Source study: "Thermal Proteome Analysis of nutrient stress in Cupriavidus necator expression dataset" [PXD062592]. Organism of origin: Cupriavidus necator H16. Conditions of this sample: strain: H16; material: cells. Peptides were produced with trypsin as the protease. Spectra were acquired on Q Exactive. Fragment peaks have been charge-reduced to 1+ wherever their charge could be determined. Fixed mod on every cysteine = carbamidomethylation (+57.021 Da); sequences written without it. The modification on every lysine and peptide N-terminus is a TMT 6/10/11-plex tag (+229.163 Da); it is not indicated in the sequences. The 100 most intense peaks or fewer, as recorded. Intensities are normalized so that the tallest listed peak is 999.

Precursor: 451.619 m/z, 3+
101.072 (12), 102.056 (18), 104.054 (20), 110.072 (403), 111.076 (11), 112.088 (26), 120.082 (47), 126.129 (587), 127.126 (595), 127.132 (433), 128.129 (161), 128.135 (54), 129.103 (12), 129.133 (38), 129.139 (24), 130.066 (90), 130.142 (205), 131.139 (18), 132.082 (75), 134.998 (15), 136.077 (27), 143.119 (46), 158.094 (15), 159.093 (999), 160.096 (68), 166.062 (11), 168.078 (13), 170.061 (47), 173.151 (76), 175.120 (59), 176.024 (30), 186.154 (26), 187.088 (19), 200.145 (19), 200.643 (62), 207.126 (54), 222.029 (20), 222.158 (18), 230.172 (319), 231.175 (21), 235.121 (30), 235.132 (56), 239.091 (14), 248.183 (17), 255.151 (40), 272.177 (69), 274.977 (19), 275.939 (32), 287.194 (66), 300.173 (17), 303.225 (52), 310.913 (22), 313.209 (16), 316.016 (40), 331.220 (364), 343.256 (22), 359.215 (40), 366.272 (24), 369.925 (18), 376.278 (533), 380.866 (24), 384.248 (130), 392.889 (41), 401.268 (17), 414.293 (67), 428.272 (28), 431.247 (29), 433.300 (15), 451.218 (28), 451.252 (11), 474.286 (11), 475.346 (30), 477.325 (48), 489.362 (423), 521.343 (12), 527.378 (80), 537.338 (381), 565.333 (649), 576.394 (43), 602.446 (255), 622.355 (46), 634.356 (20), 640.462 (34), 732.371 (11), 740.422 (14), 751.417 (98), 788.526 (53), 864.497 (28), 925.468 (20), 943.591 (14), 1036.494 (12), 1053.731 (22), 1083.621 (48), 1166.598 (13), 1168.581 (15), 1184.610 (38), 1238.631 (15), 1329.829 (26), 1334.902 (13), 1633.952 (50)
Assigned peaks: 376.278 y1 +K | 489.362 y2 +I | 602.446 y3 +L | 788.526 y4 +W | 331.220 b1 +T | 428.272 b2 +P | 565.333 b3 +H | 751.417 b4 +W | 864.497 b5 +L | 303.225 a1 | 537.338 a3 | 207.126 internal PH-CO | 235.121 internal PH | 272.177 internal WL-CO | 300.173 internal WL | 110.072 immonium H | 159.093 immonium W | 230.172 cleaved tag | 126.129 tag reporter | 127.126 tag reporter | 127.132 tag reporter | 128.129 tag reporter | 128.135 tag reporter | 129.133 tag reporter | 129.139 tag reporter | 130.142 tag reporter | 131.139 tag reporter | 111.076 immonium H M+1 | 160.096 immonium W M+1 | 231.175 cleaved tag M+1
Putative peptide: TPHWLIK
Confidence in the match: high
Monoisotopic mass: 1351.8382 Da | Source protein: Bifunctional protein PutA (putA, Q0K5N3) | Location: 28-34 | Taxon: Cupriavidus necator | Precursor neutral mass: 1351.835 Da | Order not fixed by the main ion series: none